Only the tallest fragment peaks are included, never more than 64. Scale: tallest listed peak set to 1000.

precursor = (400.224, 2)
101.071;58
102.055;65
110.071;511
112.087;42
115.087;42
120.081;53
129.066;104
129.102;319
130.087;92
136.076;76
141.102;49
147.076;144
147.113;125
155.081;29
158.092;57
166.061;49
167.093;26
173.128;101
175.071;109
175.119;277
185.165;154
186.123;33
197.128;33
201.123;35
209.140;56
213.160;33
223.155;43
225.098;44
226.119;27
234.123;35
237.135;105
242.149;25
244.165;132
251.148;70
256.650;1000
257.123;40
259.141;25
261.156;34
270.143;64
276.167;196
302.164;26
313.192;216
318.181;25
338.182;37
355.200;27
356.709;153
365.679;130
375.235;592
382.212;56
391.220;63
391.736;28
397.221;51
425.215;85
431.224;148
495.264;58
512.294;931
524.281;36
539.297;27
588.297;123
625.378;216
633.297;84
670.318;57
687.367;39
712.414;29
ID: SSIHVTR (99%)
Formula: C33H58N12O11; Protein: Sideroflexin-3 (Sfxn3, Q91V61); Protein positions: 290-296; Species: Mus musculus; Observed mass: 798.433 Da; Stretches of unproven order: none
Peak labels: 256.650 y4²⁺, 512.294 y4, 375.235 y3, 110.071 immonium H, 175.119 y1, 313.192 y5²⁺, 625.378 y5, 276.167 y2, 356.709 y6²⁺, 147.076 a2, 175.071 b2, 237.135 int HV, 173.128 int SI-CO, 425.215 b4, 251.148 int IH, 270.143 b3-H2O, 391.220 precursor-H2O²⁺, 495.264 y4-NH3, 158.092 y1-NH3, 209.140 int HV-CO, 397.221 a4, 223.155 int IH-CO, 112.087 immonium R-NH3, 338.182 int SIH, 524.281 b5, 201.123 int SI, 712.414 y6, 259.141 y2-NH3

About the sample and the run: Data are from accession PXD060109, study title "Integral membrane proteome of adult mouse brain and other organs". This sample is of Mus musculus origin. Sample details: genotype: wild type; material: bladder; extract: integral membrane fraction (carbonate-extracted); time: adult. The enzyme used for digestion was trypsin.